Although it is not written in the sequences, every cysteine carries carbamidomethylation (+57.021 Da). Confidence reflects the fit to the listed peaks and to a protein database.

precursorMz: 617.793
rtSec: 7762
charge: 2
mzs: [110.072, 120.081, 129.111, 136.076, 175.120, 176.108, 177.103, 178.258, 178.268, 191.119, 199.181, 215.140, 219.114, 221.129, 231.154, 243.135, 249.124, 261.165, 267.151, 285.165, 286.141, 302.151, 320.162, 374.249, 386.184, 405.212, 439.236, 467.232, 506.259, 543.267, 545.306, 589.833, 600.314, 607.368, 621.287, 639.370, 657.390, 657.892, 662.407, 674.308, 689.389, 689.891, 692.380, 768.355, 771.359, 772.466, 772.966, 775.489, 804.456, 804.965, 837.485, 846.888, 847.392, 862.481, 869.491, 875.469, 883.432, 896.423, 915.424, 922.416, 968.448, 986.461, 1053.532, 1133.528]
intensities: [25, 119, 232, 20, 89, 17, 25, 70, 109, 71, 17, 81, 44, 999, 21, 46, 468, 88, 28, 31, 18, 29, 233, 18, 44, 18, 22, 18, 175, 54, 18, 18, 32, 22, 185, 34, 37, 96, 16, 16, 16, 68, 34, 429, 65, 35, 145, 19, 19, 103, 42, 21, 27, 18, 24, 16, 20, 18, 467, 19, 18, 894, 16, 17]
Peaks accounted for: 175.120 y1 +R; 405.212 y3 +TE; 506.259 y4 +T; 621.287 y5 +D; 768.355 y6 +F; 915.424 y7 +F; 986.461 y8 +A; 1133.528 y9 +F; 249.124 b2 +TF; 320.162 b3 +A; 467.232 b4 +F; 968.448 y8-H2O; 302.151 b3-H2O; 221.129 a2; 439.236 a4; 191.119 int(FA-CO); 219.114 int(FA); 120.081 immonium F
Peptide call: TFAFFDTTER (secure, 99%)
Elemental formula: C57H79N13O18
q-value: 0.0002
Protein match: Beta-D-glucoside glucohydrolase (RHE_PD00043, Q8KKX3)
Residues: 770-779
Organism: Rhizobium etli
Neutral mass: 1233.571 Da
Order not fixed by the main ion series: T8-E9

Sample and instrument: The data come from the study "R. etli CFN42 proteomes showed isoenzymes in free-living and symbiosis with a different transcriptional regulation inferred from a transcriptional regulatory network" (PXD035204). The sample is from Rhizobium etli CFN 42. Experimental condition: strain: CFN42; material: bacteroids from root nodules; setting: symbiosis with Phaseolus vulgaris; time: 18 days post-inoculation. The proteins were cleaved with trypsin. Instrument used: LTQ. Fragmentation used: HCD.